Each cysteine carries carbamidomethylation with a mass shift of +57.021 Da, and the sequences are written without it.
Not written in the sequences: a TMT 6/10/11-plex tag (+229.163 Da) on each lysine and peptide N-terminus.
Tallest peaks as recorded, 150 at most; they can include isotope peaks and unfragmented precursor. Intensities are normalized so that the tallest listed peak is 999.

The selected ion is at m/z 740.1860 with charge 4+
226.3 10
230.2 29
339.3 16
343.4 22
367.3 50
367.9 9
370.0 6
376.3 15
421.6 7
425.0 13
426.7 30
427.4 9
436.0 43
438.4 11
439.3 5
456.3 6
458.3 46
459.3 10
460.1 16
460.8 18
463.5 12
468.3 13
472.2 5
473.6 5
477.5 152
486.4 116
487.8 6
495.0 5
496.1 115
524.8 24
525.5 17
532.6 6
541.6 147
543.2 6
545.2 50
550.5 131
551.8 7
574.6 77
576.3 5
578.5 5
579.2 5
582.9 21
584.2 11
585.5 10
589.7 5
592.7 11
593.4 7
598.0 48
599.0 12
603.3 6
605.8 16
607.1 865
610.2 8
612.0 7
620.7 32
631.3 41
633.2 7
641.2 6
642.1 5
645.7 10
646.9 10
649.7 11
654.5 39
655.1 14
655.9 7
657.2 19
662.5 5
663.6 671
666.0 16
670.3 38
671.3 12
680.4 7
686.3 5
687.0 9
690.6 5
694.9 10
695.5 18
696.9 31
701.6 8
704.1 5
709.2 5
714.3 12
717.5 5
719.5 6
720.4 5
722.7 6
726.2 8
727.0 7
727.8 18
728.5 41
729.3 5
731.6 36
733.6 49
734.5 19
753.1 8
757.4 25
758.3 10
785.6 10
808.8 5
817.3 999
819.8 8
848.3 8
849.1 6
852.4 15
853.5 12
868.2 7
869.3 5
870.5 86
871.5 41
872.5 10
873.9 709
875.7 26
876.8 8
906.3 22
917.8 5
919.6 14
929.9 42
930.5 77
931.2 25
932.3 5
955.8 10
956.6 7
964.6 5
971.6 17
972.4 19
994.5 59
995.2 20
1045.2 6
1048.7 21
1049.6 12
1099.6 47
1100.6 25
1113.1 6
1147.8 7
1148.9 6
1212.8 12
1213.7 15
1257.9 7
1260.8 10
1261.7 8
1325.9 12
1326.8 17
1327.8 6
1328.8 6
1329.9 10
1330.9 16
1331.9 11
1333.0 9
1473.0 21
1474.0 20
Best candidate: IDPN(deam)SLTQLLFPQLVEADKK [95%]
PTMs: deamidation on N4
Elemental formula: C127[13C]12H228N27[15N]3O39
Calculated monoisotopic mass: 2956.7094 Da
Mass error: +1.9 ppm
Intensity explained: 76%
Bond coverage: 13 of 19
Protein: Pyruvate, phosphate dikinase (PPDK, A0SNX6)
Protein positions: 362-381
Protein's organism: Paratrimastix pyriformis
Residues the ladder does not order: P3-N4, P12-L14, E16-D18
Fragment ions: 733.6 y2+, 367.3 y2++, 1048.7 y5+, 524.8 y5++, 574.6 y6++, 817.3 y10++, 545.2 y10+++, 873.9 y11++, 582.9 y11+++, 620.7 y12+++, 994.5 y13++, 696.9 y14+++, 343.4 b1+, 458.3 b2+, 670.3 b4+, 757.4 b5+, 870.5 b6+, 486.4 b7++, 1099.6 b8+, 550.5 b8++, 607.1 b9++, 663.6 b10++, 1473.0 b11+, 906.3 b14++, 477.5 b7-H2O++, 541.6 b8-H2O++, 654.5 b10-H2O++, 459.3 b2+ isotope, 671.3 b4+ isotope, 734.5 y2+ isotope, 758.3 b5+ isotope, 871.5 b6+ isotope, 1049.6 y5+ isotope, 1100.6 b8+ isotope, 1474.0 b11+ isotope

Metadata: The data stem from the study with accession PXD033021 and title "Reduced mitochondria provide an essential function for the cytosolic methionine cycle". The sample was prepared from Paratrimastix pyriformis. The sample: material: cells; tmt channels: differential centrifugation subcellular fractions (LOPIT). enzyme=trypsin. For these measurements the instrument was Orbitrap Fusion and fragmentation was done by CID. Fragments were measured at unit resolution, so match them within 0.5 m/z.